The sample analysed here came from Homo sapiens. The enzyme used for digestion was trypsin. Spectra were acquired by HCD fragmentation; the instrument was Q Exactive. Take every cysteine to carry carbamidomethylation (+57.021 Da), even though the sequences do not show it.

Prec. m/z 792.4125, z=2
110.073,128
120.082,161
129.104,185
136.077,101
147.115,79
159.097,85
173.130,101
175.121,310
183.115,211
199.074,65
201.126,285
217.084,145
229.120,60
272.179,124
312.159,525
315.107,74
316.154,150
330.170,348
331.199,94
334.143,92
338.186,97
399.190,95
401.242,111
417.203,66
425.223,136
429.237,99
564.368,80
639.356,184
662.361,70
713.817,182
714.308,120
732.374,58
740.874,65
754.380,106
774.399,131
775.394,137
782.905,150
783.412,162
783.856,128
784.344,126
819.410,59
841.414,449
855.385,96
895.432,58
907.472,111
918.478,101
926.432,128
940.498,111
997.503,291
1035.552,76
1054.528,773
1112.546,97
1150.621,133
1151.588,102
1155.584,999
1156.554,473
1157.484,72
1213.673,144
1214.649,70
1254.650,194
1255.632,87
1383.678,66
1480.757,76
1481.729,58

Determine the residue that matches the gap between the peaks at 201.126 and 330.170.
The peaks are 129.044 apart, matching glutamate (E) with residue mass 129.043.

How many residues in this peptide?
Length: 15 residues.

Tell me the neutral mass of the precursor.
1582.810 Da, obtained as 2 × (m/z − 1.00728).

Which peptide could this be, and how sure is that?
ISEVTGGVSDTISYR
Est. probability: 99%
Not ruled out: none

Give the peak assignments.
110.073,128 ?
120.082,161 ?
129.104,185 ?
136.077,101 imm(Y)
147.115,79 ?
159.097,85 ?
173.130,101 a2
175.121,310 y1
183.115,211 b2-H2O
199.074,65 int. SE-H2O
201.126,285 b2
217.084,145 int. SE
229.120,60 int. EV
272.179,124 ?
312.159,525 b3-H2O
315.107,74 ?
316.154,150 int. SEV
330.170,348 b3
331.199,94 ?
334.143,92 ?
338.186,97 y2
399.190,95 ?
401.242,111 a4
417.203,66 int. SEVT
425.223,136 y3
429.237,99 b4
564.368,80 ?
639.356,184 y5
662.361,70 ?
713.817,182 ?
714.308,120 ?
732.374,58 ?
740.874,65 ?
754.380,106 y6
774.399,131 ?
775.394,137 ?
782.905,150 ?
783.412,162 prec-H2O^2+
783.856,128 ?
784.344,126 ?
819.410,59 ?
841.414,449 y7
855.385,96 ?
895.432,58 ?
907.472,111 ?
918.478,101 ?
926.432,128 ?
940.498,111 y8
997.503,291 y9
1035.552,76 ?
1054.528,773 y10
1112.546,97 ?
1150.621,133 ?
1151.588,102 ?
1155.584,999 y11
1156.554,473 ?
1157.484,72 ?
1213.673,144 ?
1214.649,70 ?
1254.650,194 y12
1255.632,87 ?
1383.678,66 y13
1480.757,76 ?
1481.729,58 ?

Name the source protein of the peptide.
Allograft inflammatory factor 1-like (AIF1L, Q9BQI0), residues 92 to 106.

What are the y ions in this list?
y1, y2, y3, y5, y6, y7, y8, y9, y10, y11, y12 and y13.

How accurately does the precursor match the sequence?
theoretical_mz=792.3992; error=+16.8 ppm.

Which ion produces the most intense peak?
m/z 1155.584, ion y11, the last 11 residues (TGGVSDTISYR), charge 1+.